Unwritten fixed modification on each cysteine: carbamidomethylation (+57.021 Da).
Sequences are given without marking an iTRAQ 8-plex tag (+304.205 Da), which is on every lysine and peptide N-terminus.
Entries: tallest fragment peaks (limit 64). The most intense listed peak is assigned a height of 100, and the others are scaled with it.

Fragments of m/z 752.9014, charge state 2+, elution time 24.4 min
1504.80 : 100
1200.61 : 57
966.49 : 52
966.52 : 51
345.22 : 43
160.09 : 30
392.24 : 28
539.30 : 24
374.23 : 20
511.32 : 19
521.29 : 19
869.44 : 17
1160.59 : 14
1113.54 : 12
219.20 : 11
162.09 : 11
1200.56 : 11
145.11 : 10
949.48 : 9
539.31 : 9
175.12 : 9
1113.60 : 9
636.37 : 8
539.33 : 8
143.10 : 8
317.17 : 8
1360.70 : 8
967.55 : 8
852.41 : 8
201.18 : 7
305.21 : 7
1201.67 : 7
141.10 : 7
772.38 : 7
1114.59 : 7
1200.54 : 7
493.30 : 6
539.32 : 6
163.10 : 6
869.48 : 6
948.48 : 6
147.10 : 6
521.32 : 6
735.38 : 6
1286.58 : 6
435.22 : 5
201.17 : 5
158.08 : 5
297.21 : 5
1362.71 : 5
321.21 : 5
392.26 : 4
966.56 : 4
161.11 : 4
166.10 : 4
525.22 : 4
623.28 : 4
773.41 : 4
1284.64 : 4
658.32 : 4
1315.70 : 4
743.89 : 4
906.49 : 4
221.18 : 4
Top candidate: SFPPPGSADGLR (very high)
PTMs: only the fixed ones; Elemental formula: C60[13C]7H105N18[15N]O20; Calculated monoisotopic mass: 1503.7988 Da; Backbone bonds with an ion: 6 of 11; Observed mass: 1503.788 Da; Stretches of unproven order: P5-D9, G10-L11
Peak annotations:
175.12,y1
305.21,tag ion
345.22,y3
392.24,b1
435.22,y9++
511.32,a2
521.29,b2-H2O
539.31,b2
636.37,b3
658.32,y7-NH3
743.89,precursor-H2O++
772.38,y8
852.41,y9-NH3
869.44,y9
869.48,b6-H2O
948.48,y10-H2O
949.48,y10-NH3
966.49,y10
1113.54,y11
1160.59,b9
1504.80,precursor

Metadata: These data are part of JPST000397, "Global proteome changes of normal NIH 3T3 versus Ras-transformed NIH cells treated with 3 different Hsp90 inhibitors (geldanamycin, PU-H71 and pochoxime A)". The sample was taken from Mus musculus. Sample details: material: cultured fibroblast cells; time: 24 h treatment; medium: DMEM with 10% fetal bovine serum; mixed in run: normal NIH-3T3 and Ras-transformed NIH-3T3 cells treated with vehicle (DMSO), geldanamycin, PU-H71 or pochoxime A. Protein cleavage by trypsin. The peptides were measured on TripleTOF 5600.